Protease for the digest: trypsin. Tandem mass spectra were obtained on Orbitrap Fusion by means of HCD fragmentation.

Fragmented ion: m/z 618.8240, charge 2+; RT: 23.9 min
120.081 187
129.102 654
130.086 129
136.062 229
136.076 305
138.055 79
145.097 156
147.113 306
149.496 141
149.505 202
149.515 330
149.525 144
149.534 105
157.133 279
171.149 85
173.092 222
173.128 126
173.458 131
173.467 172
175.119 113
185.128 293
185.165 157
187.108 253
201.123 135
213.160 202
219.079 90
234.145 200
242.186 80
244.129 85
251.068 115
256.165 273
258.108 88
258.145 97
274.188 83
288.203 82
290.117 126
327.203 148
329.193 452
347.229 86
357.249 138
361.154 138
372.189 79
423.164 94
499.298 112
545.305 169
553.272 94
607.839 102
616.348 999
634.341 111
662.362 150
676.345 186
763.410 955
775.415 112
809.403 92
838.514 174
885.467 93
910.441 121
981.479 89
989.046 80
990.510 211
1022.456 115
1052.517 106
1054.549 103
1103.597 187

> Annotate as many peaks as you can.
y1 +R = 175.119, y5 = 553.272, y7 +PI = 763.410, y8 +M[+15.9949] = 910.441, y9 +A = 981.479, y10 +A = 1052.517, b2 +AI = 185.128, b3 +A = 256.165, b4 +A = 327.203, a2 = 157.133, int(AAM[+15.9949]) = 290.117, imm Y = 136.076

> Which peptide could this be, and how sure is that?
AIAAM[+15.9949]PIAGSYR - 99%